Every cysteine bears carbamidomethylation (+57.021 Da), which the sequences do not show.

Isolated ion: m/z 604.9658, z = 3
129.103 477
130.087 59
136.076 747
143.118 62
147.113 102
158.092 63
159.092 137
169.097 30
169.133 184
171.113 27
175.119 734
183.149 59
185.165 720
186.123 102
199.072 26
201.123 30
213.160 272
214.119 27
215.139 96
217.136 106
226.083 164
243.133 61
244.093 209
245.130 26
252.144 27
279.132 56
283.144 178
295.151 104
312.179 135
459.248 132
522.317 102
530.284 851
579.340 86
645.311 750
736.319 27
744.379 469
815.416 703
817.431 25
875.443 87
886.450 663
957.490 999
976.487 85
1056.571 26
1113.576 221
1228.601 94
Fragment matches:
internal VA-CO 143.118
y1-NH3 158.092
internal VA 171.113
y1 175.119
a2 185.165
b2 213.160
internal AAA 214.119
internal LE-CO 215.139
internal EN-H2O 226.083
internal LE 243.133
internal EN 244.093
y2-NH3 295.151
y2 312.179
y3 459.248
y4 530.284
y5 645.311
y6 744.379
y7 815.416
y8 886.450
y9 957.490
y11 1113.576
y12 1228.601
Plausible peptides: {"VLENEDGVAAAVDAFHR": "99%"}
Theoretical neutral mass: 1811.8802 Da
Precursor error: -2.6 ppm
Share of listed intensity explained: 73%
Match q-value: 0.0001
Measured neutral mass: 1811.876 Da
Order taken from the database: V1-L2, E3-E5, G7-V8

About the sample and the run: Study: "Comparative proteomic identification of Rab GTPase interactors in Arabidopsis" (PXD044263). organism=Arabidopsis thaliana. Digest: trypsin. Spectra from Q Exactive.